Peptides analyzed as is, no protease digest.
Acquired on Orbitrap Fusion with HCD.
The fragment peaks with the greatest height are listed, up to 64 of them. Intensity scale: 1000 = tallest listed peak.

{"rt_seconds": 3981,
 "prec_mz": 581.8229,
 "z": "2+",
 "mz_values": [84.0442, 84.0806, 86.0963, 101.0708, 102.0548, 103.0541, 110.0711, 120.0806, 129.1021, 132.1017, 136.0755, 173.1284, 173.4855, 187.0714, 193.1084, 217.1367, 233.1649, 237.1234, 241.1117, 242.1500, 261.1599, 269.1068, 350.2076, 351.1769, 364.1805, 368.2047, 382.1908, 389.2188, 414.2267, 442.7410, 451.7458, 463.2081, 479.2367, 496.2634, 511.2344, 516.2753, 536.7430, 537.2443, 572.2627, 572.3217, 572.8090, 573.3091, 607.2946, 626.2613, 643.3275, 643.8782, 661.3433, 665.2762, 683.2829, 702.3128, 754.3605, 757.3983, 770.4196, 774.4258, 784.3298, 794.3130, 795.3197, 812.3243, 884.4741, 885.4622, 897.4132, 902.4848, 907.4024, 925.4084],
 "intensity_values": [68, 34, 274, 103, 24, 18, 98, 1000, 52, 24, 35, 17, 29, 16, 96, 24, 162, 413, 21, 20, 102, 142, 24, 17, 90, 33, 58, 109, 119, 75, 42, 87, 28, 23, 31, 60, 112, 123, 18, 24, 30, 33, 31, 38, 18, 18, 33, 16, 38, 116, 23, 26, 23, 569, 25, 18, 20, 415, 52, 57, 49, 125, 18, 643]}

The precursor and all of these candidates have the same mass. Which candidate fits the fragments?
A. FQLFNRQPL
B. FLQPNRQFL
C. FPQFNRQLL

B. Looking at matched b and y ions, we get 4 for A, 9 for B and 2 for C.

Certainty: confident
Peak annotations: 120.0806 = imm. F, 774.4258 = y6, 86.0963 = imm. L/I, 233.1649 = a2, 902.4848 = y7, 389.2188 = b3, 101.0708 = imm. Q, 261.1599 = b2, 442.7410 = b7++, 84.0442 = imm. Q-NH3, 516.2753 = b8++, 885.4622 = y7-NH3, 884.4741 = b7, 451.7458 = y7++, 573.3091 = prec-NH3++, 368.2047 = internal PNR, 757.3983 = y6-NH3, 132.1017 = y1, 496.2634 = internal QPNR, 242.1500 = internal LQ, 643.3275 = internal PNRQF
Another precursor seems to contribute: HMIEDGEIFA [z=2] - 237.1234 = y2, 269.1068 = b2, 350.2076 = y3, 382.1908 = b3, 511.2344 = b4, 626.2613 = b5, 683.2829 = b6, 812.3243 = b7, 925.4084 = b8